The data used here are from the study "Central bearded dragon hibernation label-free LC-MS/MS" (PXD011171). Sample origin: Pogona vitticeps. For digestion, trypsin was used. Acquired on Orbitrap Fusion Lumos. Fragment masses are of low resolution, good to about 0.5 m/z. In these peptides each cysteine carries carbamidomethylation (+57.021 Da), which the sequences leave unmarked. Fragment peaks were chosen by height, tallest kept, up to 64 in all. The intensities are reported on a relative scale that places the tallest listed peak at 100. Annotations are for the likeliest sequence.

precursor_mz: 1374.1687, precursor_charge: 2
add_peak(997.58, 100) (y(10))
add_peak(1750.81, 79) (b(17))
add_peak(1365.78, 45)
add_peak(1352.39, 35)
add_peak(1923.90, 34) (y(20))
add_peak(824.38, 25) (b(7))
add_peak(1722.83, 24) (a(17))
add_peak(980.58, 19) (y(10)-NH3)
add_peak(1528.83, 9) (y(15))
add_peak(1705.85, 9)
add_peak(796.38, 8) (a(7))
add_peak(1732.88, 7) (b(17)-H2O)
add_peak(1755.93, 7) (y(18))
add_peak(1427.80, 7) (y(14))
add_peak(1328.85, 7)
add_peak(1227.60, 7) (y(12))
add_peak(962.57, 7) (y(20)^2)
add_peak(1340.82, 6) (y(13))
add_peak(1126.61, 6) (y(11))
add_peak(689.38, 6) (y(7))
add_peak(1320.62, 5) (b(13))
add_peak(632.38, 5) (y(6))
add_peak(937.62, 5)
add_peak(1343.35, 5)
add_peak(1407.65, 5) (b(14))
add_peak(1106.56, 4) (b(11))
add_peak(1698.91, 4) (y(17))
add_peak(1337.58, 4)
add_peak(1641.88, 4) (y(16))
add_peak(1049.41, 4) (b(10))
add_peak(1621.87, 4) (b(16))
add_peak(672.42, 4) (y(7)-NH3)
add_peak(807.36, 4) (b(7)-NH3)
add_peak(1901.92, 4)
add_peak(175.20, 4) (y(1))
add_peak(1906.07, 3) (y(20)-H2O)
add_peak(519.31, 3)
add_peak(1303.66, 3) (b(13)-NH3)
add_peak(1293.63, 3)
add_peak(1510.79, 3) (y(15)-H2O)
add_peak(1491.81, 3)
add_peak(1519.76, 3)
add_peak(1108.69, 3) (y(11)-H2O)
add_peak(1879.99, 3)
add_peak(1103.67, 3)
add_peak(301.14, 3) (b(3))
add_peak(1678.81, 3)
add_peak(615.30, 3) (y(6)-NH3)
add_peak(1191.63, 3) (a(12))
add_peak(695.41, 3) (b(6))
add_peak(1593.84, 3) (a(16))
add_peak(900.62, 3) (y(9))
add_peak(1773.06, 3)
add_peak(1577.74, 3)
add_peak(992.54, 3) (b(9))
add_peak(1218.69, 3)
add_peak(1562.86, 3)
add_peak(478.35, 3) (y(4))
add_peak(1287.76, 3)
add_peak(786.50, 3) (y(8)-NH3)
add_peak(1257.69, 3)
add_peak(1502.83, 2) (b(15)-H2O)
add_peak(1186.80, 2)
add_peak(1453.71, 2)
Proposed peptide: SGRFSCEPAGGLTSLTEPPNGPGFGVR (confidence 0.99)
Modified residues: only the fixed ones | Elemental formula: C118H183N35O39S | Calculated monoisotopic mass: 2746.3133 Da | Explained intensity: 74% | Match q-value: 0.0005 | Protein: NADH dehydrogenase [ubiquinone] flavoprotein 2, mitochondrial (NDUFV2, A0A6J0TPX2) | Protein positions: 216-242 | Organism: Pogona vitticeps | Measured neutral mass: 2746.323 Da | Order not shown by the fragments: S1-R3, F4-C6, P8-A9, P19-N20, P22-G23, F24-V26